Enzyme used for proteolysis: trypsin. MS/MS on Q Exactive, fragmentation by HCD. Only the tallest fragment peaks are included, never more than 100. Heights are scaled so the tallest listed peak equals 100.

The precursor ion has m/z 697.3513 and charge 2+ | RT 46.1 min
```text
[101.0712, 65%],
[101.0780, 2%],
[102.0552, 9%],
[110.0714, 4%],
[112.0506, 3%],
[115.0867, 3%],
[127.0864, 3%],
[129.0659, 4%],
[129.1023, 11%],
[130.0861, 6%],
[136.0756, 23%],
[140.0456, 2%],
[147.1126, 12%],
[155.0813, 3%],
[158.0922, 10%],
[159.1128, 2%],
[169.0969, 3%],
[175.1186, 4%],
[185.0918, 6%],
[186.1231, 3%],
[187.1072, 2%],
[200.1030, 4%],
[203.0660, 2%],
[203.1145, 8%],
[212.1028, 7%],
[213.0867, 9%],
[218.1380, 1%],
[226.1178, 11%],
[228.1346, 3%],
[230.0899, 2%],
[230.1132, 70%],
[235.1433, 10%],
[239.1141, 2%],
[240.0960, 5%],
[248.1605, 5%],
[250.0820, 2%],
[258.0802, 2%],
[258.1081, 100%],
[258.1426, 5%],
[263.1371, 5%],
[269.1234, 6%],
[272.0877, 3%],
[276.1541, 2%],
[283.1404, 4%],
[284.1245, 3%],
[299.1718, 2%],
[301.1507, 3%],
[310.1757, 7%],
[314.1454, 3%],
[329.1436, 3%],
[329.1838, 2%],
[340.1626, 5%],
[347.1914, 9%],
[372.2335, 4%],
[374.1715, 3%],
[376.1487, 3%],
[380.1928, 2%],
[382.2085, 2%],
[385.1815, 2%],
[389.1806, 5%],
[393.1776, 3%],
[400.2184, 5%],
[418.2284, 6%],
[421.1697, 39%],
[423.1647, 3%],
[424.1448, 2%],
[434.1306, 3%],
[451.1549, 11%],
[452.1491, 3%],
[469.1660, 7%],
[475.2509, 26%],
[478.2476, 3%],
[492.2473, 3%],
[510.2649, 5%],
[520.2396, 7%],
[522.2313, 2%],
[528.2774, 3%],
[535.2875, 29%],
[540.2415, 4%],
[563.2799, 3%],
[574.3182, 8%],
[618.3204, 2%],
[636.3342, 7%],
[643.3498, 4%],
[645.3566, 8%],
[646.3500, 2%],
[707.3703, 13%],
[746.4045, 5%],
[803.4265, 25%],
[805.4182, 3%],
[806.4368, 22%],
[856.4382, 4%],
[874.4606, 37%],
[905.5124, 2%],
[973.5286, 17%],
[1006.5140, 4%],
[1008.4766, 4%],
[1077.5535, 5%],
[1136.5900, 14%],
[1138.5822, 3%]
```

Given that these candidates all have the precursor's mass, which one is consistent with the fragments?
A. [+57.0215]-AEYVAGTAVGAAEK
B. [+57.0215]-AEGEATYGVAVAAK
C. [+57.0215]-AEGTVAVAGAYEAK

Best fit: A
Matches among the b and y ions: 16 for A, 4 for B and 6 for C.

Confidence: 85%
Peak assignments: a1 (101.0712), imm(E) (102.0552), b1 (129.0659), y1-H2O (129.1023), y1-NH3 (130.0861), imm(Y) (136.0756), y1 (147.1126), int. GAA (200.1030), int. VAG (228.1346), a2 (230.1132), int. YV-CO (235.1433), b2-H2O (240.0960), b2 (258.1081), y2-H2O (258.1426), int. YV (263.1371), y2 (276.1541), int. AVGA (299.1718), int. AGTA (301.1507), int. GAAE (329.1436), y3-H2O (329.1838), y3 (347.1914), a3 (393.1776), y4-H2O (400.2184), y4 (418.2284), b3 (421.1697), y5 (475.2509), a4 (492.2473), b4 (520.2396), y6 (574.3182), y7 (645.3566), y8 (746.4045), y9 (803.4265), y10 (874.4606), y11 (973.5286), y12 (1136.5900)